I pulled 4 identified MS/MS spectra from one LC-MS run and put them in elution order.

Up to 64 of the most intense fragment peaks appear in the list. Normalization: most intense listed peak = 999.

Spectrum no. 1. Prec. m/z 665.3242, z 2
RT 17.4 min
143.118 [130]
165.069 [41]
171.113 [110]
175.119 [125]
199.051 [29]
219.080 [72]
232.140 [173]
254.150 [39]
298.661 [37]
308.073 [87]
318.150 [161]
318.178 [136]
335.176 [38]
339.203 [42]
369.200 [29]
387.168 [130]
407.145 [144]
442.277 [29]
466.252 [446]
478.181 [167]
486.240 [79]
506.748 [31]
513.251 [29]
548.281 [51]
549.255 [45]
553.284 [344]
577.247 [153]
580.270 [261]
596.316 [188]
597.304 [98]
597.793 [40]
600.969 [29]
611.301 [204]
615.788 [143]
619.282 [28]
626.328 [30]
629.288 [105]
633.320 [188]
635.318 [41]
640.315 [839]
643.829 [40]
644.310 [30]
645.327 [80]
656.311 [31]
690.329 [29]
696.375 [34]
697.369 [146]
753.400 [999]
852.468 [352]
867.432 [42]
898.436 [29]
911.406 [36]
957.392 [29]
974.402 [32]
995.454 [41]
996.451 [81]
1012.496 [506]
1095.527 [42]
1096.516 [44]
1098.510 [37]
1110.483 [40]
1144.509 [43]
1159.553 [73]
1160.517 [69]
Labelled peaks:
143.118 → a2+
171.113 → b2+
175.119 → y1+
219.080 → int. AM(+15.99)
232.140 → y2+
254.150 → b3-CH4SO+
308.073 → int. M(+15.99)C(+57.02)
318.150 → b3+
369.200 → y3+
466.252 → y4+
478.181 → b4+
506.748 → y9++
513.251 → b5-CH4SO+
549.255 → a5+
553.284 → y5+
577.247 → b5+
580.270 → y10++
615.788 → y11++
626.328 → b6-CH4SO+
633.320 → precursor-CH4SO++
640.315 → y6+
656.311 → precursor-H2O++
690.329 → b6+
753.400 → y7+
852.468 → y8+
1012.496 → y9+
1098.510 → b10+
Top hit: VAM(+15.99)C(+57.02)VLSSPHGR
Assignment confidence: 0.99
Alternative assignments: none in contention
Molecular formula: C54H92N18O17S2 | Error: +0.7 ppm | Intensity explained: 70% | Organism: Homo sapiens

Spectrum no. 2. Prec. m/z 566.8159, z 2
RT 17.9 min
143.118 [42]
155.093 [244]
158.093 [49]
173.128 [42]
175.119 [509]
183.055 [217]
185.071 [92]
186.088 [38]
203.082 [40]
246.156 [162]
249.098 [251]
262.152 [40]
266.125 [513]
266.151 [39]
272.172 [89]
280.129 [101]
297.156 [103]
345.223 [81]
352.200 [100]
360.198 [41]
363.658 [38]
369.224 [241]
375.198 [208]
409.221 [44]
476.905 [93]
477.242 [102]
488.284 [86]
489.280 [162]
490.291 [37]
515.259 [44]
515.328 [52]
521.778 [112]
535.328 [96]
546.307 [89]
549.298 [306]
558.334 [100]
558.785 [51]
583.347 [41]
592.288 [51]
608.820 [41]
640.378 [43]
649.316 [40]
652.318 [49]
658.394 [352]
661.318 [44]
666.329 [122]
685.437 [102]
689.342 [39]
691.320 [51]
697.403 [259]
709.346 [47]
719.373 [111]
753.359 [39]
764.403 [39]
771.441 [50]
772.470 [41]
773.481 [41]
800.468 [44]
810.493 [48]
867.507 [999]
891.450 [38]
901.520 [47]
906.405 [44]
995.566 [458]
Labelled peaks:
158.093 → y1-NH3+
175.119 → y1+
186.088 → int. QG
249.098 → b2-NH3+
266.125 → b2+
272.172 → y2+
352.200 → y3-NH3+
369.224 → y3+
489.280 → y10-H2O++
640.378 → y6+
697.403 → y7+
764.403 → b8+
867.507 → y9+
995.566 → y10+
Top hit: HQGLGGTLPPR
Assignment confidence: 0.99
Alternative assignments: none in contention
Molecular formula: C49H81N17O14 | Error: +2.1 ppm | Intensity explained: 47% | Organism: Homo sapiens

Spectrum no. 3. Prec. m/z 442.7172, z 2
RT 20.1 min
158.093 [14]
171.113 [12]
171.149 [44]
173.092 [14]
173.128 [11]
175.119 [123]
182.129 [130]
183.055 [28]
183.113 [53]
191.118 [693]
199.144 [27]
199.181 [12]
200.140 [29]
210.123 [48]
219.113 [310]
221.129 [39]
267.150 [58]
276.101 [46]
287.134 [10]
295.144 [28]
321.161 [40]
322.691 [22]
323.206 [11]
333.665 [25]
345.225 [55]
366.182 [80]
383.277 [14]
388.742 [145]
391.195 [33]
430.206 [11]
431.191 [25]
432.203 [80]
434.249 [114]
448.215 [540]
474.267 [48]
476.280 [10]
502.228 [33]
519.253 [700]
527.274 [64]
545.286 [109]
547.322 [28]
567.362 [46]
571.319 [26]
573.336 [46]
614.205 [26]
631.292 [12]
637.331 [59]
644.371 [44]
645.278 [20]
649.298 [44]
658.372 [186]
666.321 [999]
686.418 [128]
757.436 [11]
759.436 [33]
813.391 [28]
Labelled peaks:
158.093 → y1-NH3+
175.119 → y1+
191.118 → a2+
219.113 → b2+
267.150 → int. FF-CO
287.134 → y2-NH3+
295.144 → int. FF
333.665 → y6++
366.182 → b3+
391.195 → y3+
430.206 → y4-H2O+
431.191 → y4-NH3+
448.215 → y4+
502.228 → y5-NH3+
519.253 → y5+
649.298 → y6-NH3+
666.321 → y6+
813.391 → y7+
Top hit: AFFAGSQ(+0.98)R
Assignment confidence: 0.99
Alternative assignments: none in contention
Molecular formula: C40H57N11O12 | Error: +1.2 ppm | Intensity explained: 67% | Organism: Homo sapiens

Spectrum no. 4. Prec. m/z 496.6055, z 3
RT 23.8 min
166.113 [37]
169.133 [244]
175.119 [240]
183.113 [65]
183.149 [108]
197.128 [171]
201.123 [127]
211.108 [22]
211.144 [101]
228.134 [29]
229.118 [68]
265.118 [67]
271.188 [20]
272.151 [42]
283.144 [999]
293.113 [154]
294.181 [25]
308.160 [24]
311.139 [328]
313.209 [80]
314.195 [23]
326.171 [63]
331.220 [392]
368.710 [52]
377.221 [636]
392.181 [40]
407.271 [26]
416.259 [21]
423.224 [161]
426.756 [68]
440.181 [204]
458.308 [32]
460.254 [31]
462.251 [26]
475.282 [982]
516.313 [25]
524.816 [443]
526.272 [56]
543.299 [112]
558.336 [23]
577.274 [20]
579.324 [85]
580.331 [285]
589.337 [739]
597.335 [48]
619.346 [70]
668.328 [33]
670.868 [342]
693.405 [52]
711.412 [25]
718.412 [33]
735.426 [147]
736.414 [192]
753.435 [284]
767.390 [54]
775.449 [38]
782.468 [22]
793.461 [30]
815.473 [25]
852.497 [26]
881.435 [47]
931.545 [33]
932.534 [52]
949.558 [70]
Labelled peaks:
166.113 → y2++
169.133 → int. VP-CO
175.119 → y1+
183.149 → int. PL-CO
197.128 → int. VP
201.123 → int. Q(+0.98)V-CO
211.144 → int. PL
229.118 → int. Q(+0.98)V
265.118 → int. YQ(+0.98)-CO
272.151 → y4++
283.144 → a2+
293.113 → int. YQ(+0.98)
294.181 → int. PVP
311.139 → b2+
313.209 → y2-H2O+
314.195 → y2-NH3+
326.171 → int. Q(+0.98)VP
331.220 → y2+
368.710 → y6-NH3++
377.221 → y6++
392.181 → int. YQ(+0.98)V
423.224 → int. PLPD
426.756 → y7++
440.181 → b3+
475.282 → y8++
524.816 → y9++
526.272 → y4-NH3+
543.299 → y4+
579.324 → int. PLPDR
580.331 → y10-H2O++
589.337 → y10++
619.346 → int. PVPLPD
670.868 → y11++
735.426 → y6-H2O+
736.414 → y6-NH3+
753.435 → y6+
852.497 → y7+
931.545 → y8-H2O+
932.534 → y8-NH3+
949.558 → y8+
Top hit: FYQ(+0.98)VPVPLPDRR
Assignment confidence: 0.99
Alternative assignments: none in contention
Molecular formula: C70H106N18O18 | Error: +1.0 ppm | Intensity explained: 92% | Organism: Homo sapiens

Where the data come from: Sample organism: Homo sapiens. Protein amino groups acetylated, ubiquitin removed by USP2 catalytic core, freed lysine amines chemically tagged; ubiquitinated peptides isolated by COFRADIC fractionation; LC-MS/MS on Q Exactive. Sample details: run type: fraction series; strain: Jurkat; material: cell lysate; extract: ubiquitinated peptides (COFRADIC enrichment); method: Q Exactive. The digestion used trypsin. Fragmented by HCD.